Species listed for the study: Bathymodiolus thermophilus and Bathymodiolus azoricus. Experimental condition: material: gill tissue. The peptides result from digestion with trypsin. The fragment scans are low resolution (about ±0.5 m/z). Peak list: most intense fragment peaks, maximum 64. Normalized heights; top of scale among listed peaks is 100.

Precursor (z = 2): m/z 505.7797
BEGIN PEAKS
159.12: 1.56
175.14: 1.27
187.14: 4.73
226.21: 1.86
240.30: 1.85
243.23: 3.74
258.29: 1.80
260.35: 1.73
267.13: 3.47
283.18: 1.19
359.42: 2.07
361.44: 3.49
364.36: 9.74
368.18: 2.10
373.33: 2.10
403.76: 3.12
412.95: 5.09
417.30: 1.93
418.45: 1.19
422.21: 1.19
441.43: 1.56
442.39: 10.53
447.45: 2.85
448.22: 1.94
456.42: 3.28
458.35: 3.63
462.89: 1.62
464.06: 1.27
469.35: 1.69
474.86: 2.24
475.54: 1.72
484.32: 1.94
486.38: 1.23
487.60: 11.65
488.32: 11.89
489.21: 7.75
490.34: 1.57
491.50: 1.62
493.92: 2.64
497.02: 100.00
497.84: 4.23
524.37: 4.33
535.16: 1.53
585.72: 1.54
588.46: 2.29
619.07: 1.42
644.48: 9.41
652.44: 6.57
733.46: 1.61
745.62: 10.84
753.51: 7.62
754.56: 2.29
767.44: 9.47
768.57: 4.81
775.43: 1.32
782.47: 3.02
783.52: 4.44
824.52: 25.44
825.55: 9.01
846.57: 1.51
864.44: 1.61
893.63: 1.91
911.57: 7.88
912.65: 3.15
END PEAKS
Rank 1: VSATQYTIK
Reliability: 99%
Competing matches: n/a
Modifications: none
Molecular formula: C45H75N11O15
Calculated mass: 1009.5444 Da
Explained intensity: 53%
Bond coverage: 6 of 8
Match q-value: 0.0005
Neutral mass: 1009.545 Da
Residues whose order the peaks leave open: T7-K9
Peak identities:
b2: 187.14
y2-NH3: 243.23
y3: 361.44
y7^2: 412.95
y8^2: 456.42
parent-H2O^2: 497.02
y4: 524.37
y5: 652.44
y6: 753.51
y6+i: 754.56
y7: 824.52
y7+i: 825.55
y8: 911.57
y8+i: 912.65